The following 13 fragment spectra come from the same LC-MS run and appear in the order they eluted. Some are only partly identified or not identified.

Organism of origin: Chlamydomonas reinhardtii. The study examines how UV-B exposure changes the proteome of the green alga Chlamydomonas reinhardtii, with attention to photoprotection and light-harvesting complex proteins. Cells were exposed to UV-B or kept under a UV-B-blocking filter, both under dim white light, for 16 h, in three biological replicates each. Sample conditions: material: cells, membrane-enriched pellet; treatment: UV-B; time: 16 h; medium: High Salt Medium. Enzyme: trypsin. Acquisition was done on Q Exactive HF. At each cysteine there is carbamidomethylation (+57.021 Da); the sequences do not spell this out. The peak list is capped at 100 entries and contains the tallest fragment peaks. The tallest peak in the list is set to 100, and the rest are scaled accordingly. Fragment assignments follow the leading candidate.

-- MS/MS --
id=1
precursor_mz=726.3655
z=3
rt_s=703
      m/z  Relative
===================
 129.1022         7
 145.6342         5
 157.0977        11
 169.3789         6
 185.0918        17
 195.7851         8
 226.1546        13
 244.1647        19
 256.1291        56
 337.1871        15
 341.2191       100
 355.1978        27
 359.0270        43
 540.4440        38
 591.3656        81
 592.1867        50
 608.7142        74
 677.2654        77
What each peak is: 244.1647 -> y(2) +PK | 341.2191 -> y(3) +P | 185.0918 -> b(2) +SP | 256.1291 -> b(3) +A | 355.1978 -> b(4) +V | 129.1022 -> y(1)-H2O | 226.1546 -> y(2)-H2O | 337.1871 -> b(4)-H2O | 157.0977 -> a(2)
What it could be: {"SPAVAANEEAGKAQEQPSAPPK": 0.60}

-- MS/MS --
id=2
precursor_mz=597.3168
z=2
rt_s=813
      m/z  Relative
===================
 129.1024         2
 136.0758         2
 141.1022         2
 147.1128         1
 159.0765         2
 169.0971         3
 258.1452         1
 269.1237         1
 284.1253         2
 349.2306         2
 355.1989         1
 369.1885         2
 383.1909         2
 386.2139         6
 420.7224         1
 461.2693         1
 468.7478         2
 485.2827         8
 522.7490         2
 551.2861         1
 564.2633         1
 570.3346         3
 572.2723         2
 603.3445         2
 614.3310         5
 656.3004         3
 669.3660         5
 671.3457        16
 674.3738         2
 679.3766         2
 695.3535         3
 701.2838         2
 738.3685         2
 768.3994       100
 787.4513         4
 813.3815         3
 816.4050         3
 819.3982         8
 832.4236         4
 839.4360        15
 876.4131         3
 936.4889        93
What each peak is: 386.2139 -> y(3) +PNR | 485.2827 -> y(4) +V | 614.3310 -> y(5) +E | 671.3457 -> y(6) +G | 768.3994 -> y(7) +P | 839.4360 -> y(8) +A | 936.4889 -> y(9) +P | 468.7478 -> y(9)^2 | 159.0765 -> b(2) +SA | 258.1452 -> b(3) +V | 355.1989 -> b(4) +P | 369.1885 -> y(3)-NH3 | 141.1022 -> internal PA-CO | 169.0971 -> internal PA | 284.1253 -> internal PGE | 383.1909 -> internal PGEV | 551.2861 -> internal PAPGEV
What it could be: {"SAVPAPGEVPNR": 0.99}
Residues the ladder does not order: S1-A2, P10-R12

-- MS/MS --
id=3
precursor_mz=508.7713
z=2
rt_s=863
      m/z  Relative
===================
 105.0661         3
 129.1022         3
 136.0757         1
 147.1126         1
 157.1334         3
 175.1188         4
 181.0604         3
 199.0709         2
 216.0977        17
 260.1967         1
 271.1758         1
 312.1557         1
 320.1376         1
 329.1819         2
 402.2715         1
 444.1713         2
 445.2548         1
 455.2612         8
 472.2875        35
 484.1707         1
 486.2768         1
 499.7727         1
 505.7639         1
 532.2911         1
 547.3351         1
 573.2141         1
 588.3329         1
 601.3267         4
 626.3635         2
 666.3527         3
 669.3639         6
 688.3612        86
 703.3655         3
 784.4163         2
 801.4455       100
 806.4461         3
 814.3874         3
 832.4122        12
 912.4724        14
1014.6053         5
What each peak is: 175.1188 -> y(1) +R | 472.2875 -> y(4) +PSL | 601.3267 -> y(5) +E | 688.3612 -> y(6) +S | 801.4455 -> y(7) +I | 216.0977 -> b(2) +SQ | 329.1819 -> b(3) +I | 271.1758 -> y(2)-NH3 | 455.2612 -> y(4)-NH3 | 784.4163 -> y(7)-NH3 | 912.4724 -> y(8)-NH3 | 199.0709 -> b(2)-NH3 | 312.1557 -> b(3)-NH3
What it could be: {"SQISEPSLR": 0.99}
Residues the ladder does not order: S1-Q2, P6-L8

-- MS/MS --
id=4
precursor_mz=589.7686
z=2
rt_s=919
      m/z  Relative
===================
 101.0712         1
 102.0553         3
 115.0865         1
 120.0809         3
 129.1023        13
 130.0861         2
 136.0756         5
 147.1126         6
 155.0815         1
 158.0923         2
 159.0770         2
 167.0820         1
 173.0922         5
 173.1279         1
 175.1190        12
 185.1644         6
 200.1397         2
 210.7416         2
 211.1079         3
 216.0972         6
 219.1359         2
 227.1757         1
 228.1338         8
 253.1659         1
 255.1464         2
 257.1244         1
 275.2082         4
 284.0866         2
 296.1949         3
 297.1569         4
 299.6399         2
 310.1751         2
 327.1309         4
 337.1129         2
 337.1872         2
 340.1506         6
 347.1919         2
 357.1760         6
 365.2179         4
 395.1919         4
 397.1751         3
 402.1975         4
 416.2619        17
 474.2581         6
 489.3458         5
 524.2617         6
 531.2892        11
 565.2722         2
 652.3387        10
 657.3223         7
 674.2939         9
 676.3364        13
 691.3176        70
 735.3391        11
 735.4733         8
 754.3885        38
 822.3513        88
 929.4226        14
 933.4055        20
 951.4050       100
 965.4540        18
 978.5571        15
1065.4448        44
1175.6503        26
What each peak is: 175.1190 -> y(1) +R | 416.2619 -> y(3) +QL | 531.2892 -> y(4) +D | 691.3176 -> y(5) +C | 822.3513 -> y(6) +M | 951.4050 -> y(7) +E | 1065.4448 -> y(8) +N | 228.1338 -> b(2) +LN | 357.1760 -> b(3) +E | 158.0923 -> y(1)-NH3 | 674.2939 -> y(5)-NH3 | 211.1079 -> b(2)-NH3 | 340.1506 -> b(3)-NH3 | 200.1397 -> a(2) | 101.0712 -> imm Q | 102.0553 -> imm E
What it could be: {"LNEMCDQLR": 0.99}
Residues the ladder does not order: Q7-L8

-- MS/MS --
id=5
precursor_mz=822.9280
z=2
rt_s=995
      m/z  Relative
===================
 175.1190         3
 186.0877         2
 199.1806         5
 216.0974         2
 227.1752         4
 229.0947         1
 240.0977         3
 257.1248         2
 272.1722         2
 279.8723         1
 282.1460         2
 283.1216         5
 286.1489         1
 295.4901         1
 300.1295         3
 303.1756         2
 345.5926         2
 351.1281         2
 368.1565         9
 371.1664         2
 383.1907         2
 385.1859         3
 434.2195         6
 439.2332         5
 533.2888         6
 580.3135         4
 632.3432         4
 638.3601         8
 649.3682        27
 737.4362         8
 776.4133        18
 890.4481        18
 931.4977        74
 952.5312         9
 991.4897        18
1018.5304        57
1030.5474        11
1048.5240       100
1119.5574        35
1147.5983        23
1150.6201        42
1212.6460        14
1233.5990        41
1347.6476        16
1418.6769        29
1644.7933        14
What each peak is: 175.1190 -> y(1) +R | 303.1756 -> y(2) +Q | 434.2195 -> y(3) +M | 533.2888 -> y(4) +V | 632.3432 -> y(5) +V | 776.4133 -> y(7) +GS | 890.4481 -> y(8) +N | 991.4897 -> y(9) +T | 1048.5240 -> y(10) +G | 1119.5574 -> y(11) +A | 1233.5990 -> y(12) +N | 1347.6476 -> y(13) +N | 1418.6769 -> y(14) +A | 227.1752 -> b(2) +LI | 286.1489 -> y(2)-NH3 | 580.3135 -> b(6)-NH3 | 199.1806 -> a(2) | 186.0877 -> internal AN | 216.0974 -> internal TN | 229.0947 -> internal NN | 300.1295 -> internal ANN | 371.1664 -> internal ANNA
What it could be: {"LIANNAGTNGSVVMQR": 0.99}
Residues the ladder does not order: G10-S11

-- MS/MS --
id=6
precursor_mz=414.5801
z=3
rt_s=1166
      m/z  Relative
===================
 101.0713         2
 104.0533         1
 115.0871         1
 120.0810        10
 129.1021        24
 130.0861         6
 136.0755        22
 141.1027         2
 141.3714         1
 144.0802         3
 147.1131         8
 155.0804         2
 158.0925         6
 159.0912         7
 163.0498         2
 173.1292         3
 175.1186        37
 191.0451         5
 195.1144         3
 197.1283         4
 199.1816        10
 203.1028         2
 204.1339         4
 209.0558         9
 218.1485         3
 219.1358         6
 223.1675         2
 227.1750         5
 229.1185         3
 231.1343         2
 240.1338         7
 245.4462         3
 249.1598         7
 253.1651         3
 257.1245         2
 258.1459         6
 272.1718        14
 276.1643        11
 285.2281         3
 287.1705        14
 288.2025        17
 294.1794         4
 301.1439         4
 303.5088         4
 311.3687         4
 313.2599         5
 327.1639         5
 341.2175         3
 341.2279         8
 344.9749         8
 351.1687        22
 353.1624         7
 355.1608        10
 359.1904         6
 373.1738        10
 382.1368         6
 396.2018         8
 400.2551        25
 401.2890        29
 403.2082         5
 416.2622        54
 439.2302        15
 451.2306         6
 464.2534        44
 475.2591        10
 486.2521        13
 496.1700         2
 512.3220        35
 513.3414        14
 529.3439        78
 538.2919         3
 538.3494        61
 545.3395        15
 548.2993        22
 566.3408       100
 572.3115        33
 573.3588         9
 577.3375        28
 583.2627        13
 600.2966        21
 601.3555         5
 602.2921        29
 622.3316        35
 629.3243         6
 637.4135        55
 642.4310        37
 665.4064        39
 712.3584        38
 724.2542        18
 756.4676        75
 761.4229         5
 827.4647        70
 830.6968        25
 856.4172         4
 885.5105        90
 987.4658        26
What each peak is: 175.1186 -> y(1) +R | 288.2025 -> y(2) +L | 401.2890 -> y(3) +I | 529.3439 -> y(4) +Q | 642.4310 -> y(5) +I | 756.4676 -> y(6) +N | 885.5105 -> y(7) +E | 229.1185 -> b(2) +ID | 486.2521 -> b(4) +KE | 600.2966 -> b(5) +N | 158.0925 -> y(1)-NH3 | 512.3220 -> y(4)-NH3 | 583.2627 -> b(5)-NH3 | 355.1608 -> internal DKE-H2O | 373.1738 -> internal DKE | 101.0713 -> imm Q
What it could be: {"IDKENIQILR": 0.99}
Residues the ladder does not order: I1-D2
Likely co-fragmented peptide: ALRPGAVILM[Oxidation]GK (3+, m/z 414.58): 147.1131 -> y(1) | 204.1339 -> y(2) | 341.2279 -> b(3) | 351.1687 -> y(3) | 464.2534 -> y(4) | 566.3408 -> b(6) | 577.3375 -> y(5) | 665.4064 -> b(7)

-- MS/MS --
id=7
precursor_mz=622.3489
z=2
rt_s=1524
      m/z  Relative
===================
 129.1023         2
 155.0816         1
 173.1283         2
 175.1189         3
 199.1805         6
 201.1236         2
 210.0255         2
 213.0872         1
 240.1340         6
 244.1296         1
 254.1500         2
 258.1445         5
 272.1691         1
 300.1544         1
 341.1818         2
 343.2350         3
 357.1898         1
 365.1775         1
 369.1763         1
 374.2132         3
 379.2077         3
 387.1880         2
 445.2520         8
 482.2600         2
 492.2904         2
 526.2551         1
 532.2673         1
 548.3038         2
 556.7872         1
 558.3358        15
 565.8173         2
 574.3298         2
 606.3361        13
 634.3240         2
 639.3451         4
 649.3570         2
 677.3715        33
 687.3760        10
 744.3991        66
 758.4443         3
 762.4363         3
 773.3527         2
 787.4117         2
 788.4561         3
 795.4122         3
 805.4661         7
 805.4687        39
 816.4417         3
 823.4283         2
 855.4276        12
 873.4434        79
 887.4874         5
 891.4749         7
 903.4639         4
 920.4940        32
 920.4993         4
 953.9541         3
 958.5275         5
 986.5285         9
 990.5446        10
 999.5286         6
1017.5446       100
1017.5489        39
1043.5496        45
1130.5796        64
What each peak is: 548.3038 -> y(5) | 649.3570 -> y(6) +T | 762.4363 -> y(7) +L | 891.4749 -> y(8) +E | 990.5446 -> y(9) +V | 155.0816 -> b(2) +GP | 254.1500 -> b(3) +V | 482.2600 -> b(5) +VE | 129.1023 -> y(1)-H2O
What it could be: {"GPVVELTSSNLK": 0.90}
Residues the ladder does not order: G1-P2, S8-K12
Likely co-fragmented peptide: ISGLEGELAAQR (2+, m/z 622.33): 175.1189 -> y(1) | 201.1236 -> b(2) | 258.1445 -> b(3) | 374.2132 -> y(3) | 445.2520 -> y(4) | 558.3358 -> y(5) | 687.3760 -> y(6) | 744.3991 -> y(7) | 873.4434 -> y(8) | 986.5285 -> y(9) | 1043.5496 -> y(10) | 1130.5796 -> y(11)

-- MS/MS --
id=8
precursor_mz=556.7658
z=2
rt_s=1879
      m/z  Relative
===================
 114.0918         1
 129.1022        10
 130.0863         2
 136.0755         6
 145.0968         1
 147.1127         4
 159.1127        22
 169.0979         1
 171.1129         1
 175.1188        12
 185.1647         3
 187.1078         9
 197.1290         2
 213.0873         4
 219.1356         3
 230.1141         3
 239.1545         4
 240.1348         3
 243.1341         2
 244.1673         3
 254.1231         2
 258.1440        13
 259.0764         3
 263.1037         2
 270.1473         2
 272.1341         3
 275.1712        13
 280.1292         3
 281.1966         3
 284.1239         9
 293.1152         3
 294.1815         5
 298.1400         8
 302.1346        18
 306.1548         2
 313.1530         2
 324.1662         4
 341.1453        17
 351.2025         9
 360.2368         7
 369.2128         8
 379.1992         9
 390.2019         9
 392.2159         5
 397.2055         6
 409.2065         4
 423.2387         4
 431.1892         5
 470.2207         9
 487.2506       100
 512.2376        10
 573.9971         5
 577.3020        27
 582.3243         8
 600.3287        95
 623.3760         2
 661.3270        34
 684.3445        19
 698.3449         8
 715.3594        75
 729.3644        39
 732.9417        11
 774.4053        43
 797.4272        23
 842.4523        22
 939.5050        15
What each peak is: 147.1127 -> y(1) +K | 294.1815 -> y(2) +F | 409.2065 -> y(3) +D | 577.3020 -> y(5) +PA | 187.1078 -> b(2) +SV | 302.1346 -> b(3) +D | 129.1022 -> y(1)-H2O | 130.0863 -> y(1)-NH3 | 169.0979 -> b(2)-H2O | 284.1239 -> b(3)-H2O | 159.1127 -> a(2)
What it could be: {"SVDSFPADFK": 0.90}
Residues the ladder does not order: S1-V2, S4-F5, P6-A7

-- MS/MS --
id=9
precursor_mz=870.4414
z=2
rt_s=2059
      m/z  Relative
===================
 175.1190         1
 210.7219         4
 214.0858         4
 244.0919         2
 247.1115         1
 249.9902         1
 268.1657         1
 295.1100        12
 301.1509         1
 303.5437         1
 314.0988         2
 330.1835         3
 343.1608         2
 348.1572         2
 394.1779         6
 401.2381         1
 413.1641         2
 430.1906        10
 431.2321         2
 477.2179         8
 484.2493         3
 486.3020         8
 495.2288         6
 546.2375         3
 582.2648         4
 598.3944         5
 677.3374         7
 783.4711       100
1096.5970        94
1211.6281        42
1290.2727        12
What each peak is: 175.1190 -> y(1) +R | 486.3020 -> y(4) +PLT | 783.4711 -> y(7) +PSL | 1096.5970 -> y(10) +PTD | 1211.6281 -> y(11) +D | 301.1509 -> b(3) +VSN | 430.1906 -> b(4) +E | 413.1641 -> b(4)-NH3 | 244.0919 -> internal NE | 343.1608 -> internal NEV
What it could be: {"VSNEVDPTDPSLPLTR": 0.90}
Residues the ladder does not order: V1-N3, P7-D9, P10-L12, P13-T15

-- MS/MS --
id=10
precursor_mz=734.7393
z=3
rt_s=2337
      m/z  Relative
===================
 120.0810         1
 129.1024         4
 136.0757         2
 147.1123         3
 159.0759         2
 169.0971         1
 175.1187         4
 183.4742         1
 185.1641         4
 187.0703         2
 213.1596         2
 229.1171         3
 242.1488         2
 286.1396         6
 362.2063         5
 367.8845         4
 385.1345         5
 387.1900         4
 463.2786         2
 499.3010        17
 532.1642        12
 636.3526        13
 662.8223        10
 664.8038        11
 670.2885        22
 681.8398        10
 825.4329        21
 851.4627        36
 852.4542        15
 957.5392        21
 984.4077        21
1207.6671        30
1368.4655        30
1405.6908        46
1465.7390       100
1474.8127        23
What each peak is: 175.1187 -> y(1) +R | 499.3010 -> y(4) +PNL | 636.3526 -> y(5) +H | 1207.6671 -> y(10) | 1474.8127 -> y(13) +PVA | 213.1596 -> b(2) +VL | 825.4329 -> b(8) | 852.4542 -> b(16)^2 | 185.1641 -> a(2) | 286.1396 -> internal GEV
What it could be: {"VLTGEVEPVAGTVWKHPNLR": 0.90}
Residues the ladder does not order: V1-L2, T3-E7, V9-A10, G11-K15, P17-L19

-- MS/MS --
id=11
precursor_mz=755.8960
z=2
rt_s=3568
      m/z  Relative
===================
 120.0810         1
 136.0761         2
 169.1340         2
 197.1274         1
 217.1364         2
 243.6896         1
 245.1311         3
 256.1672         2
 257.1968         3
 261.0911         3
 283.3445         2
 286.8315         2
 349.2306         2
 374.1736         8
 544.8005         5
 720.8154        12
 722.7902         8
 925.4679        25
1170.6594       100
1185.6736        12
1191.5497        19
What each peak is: 925.4679 -> y(9) | 245.1311 -> b(2) +LM | 374.1736 -> b(3) +E | 217.1364 -> a(2) | 136.0761 -> imm Y
What it could be: {"LMELVGDSLTAAYK": 0.60}

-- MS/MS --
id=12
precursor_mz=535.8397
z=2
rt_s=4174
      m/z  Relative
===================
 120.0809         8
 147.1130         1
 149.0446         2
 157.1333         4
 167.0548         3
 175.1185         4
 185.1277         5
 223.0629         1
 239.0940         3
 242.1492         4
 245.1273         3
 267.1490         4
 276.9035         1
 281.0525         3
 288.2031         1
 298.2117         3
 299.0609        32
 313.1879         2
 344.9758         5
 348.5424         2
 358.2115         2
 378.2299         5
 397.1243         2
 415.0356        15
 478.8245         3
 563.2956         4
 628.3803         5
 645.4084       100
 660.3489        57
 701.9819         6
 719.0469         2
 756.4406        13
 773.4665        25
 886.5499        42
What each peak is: 175.1185 -> y(1) +R | 288.2031 -> y(2) +L | 645.4084 -> y(5) +PFI | 773.4665 -> y(6) +Q | 886.5499 -> y(7) +L | 185.1277 -> b(2) +AL | 298.2117 -> b(3) +L | 628.3803 -> y(5)-NH3 | 756.4406 -> y(6)-NH3 | 157.1333 -> a(2) | 242.1492 -> internal LQ | 245.1273 -> internal PF | 358.2115 -> internal PFI | 120.0809 -> imm F
What it could be: {"ALLQPFILR": 0.99}
Residues the ladder does not order: A1-L2, P5-I7

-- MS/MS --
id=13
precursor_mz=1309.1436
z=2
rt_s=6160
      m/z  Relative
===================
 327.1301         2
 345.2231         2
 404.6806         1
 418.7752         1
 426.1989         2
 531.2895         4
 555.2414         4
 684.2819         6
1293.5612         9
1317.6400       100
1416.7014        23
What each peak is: 345.2231 -> y(3) +VAR | 531.2895 -> y(5) +AD | 1317.6400 -> y(13) | 1416.7014 -> y(14) +V | 327.1301 -> internal PDN | 426.1989 -> internal PDNV | 555.2414 -> internal PDNVE | 684.2819 -> internal PDNVEE
What it could be: {"AIPDNVEEVFSVPEFAGLGDADVAR": 0.60}